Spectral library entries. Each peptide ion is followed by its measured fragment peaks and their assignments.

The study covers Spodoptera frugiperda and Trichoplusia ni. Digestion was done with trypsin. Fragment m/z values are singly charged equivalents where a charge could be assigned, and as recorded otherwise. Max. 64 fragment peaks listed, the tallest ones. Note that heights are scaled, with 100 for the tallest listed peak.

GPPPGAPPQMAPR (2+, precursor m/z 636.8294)
127.09   18 "a(2)"
155.08   23 "b(2)"
157.13   4
175.12   2 "y(1)"
185.13   6
195.11   1 "int(PP)"
200.10   2
201.12   2
226.12   1 "int(PQ)"
229.12   4
244.17   2
252.13   6 "b(3)"
295.18   1
315.13   1
323.17   2 "int(PPQ)"
328.19   1
349.19   2 "b(4)"
375.20   2
380.19   2
406.21   1 "b(5)"
449.25   1 "a(6)"
477.25   5 "b(6)"
488.28   3
617.33   2
688.36   4
699.36   2 "y(6)"
705.34   1
775.40   9
779.39   1 "y(7)-NH3"
796.41   31 "y(7)"
834.39   3
867.44   2 "y(8)"
890.42   11
924.47   9 "y(9)"
947.47   2
961.46   6
1018.48   13
1021.53   71 "y(10)"
1046.54   2
1089.52   14
1101.56   4 "y(11)-NH3"
1118.58   100 "y(11)"
1160.55   4
1215.63   2 "y(12)"
1272.63   3
Chance of being right: 99%

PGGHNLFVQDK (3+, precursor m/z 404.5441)
120.08   86 "immonium F"
129.10   38 "y(1)-H2O"
130.09   27 "y(1)-NH3"
147.11   34 "y(1)"
161.09   33
167.09   12
175.09   22 "b(4)²⁺"
200.14   15 "int(NL-CO)"
205.10   8
218.11   14
219.15   22 "int(FV-CO)"
224.11   16 "int(HN-CO)"
226.08   12
226.12   12
228.13   20 "int(NL)"
232.11   96 "b(5)²⁺"
233.16   8 "int(LF-CO)"
234.10   12
244.09   22 "int(QD)"
244.13   10 "y(2)-H2O"
247.14   13 "int(FV)"
252.11   33 "int(HN)"
261.16   14 "int(LF)"
262.14   72 "y(2)"
280.10   12
309.13   8 "int(GHN)"
321.17   64 "a(4)"
343.16   11 "int(VQD)"
349.16   100 "b(4)"
354.18   9
366.15   29 "int(GGHN)"
372.19   51 "y(3)-H2O"
373.17   86 "y(3)-NH3"
375.20   16 "int(NLF)"
390.20   47 "y(3)"
418.18   13
434.22   8
435.21   12 "a(5)"
446.18   26 "b(5)-NH3"
451.25   8
463.20   88 "b(5)"
479.24   19
489.27   81 "y(4)"
505.28   16
531.27   53
548.29   89 "a(6)"
549.28   9
559.26   11 "b(6)-NH3"
574.37   10
576.29   75 "b(6)"
581.28   13
609.28   12
626.30   17
633.32   8
636.34   83 "y(5)"
663.35   9
678.34   60
695.36   24 "a(7)"
706.34   14 "b(7)-NH3"
723.36   35 "b(7)"
749.42   17 "y(6)"
863.46   18 "y(7)"
1000.52   10 "y(8)"
1114.56   11 "y(10)"
Chance of being right: 99%